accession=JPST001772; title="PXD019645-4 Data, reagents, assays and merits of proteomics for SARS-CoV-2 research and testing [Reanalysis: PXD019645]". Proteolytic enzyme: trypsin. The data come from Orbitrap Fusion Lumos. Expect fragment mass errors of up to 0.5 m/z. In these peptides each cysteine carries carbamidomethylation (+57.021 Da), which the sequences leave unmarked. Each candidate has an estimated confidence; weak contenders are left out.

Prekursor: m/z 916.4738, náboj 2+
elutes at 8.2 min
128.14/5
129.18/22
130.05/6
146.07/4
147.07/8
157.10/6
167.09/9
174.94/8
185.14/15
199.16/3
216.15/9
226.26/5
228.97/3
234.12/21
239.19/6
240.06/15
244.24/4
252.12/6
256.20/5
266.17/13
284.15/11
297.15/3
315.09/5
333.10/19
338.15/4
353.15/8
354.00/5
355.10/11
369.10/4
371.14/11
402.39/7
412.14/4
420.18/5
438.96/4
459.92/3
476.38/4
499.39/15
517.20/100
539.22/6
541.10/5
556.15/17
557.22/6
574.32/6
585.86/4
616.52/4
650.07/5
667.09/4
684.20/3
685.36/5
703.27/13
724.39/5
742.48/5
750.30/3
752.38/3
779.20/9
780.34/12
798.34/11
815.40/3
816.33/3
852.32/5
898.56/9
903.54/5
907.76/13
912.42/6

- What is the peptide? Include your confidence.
  * QQDSDKLNSLSVPSVSK (very strong, 99%)

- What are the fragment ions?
  147.07 [y1], 216.15 [y2-H2O], 228.97 [a2], 234.12 [y2], 239.19 [b2-H2O], 240.06 [b2-NH3], 315.09 [y3-H2O], 333.10 [y3], 355.10 [b3-NH3], 420.18 [y4], 517.20 [y5], 556.15 [b5-H2O], 684.20 [b6-H2O], 703.27 [y7], 798.34 [b7-NH3], 815.40 [b7], 816.33 [y8], 903.54 [y9], 912.42 [b8-NH3]

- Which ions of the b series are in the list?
  b7.

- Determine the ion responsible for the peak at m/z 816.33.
  m/z 816.33 is y8: the last 8 residues (LSVPSVSK), charge 1+.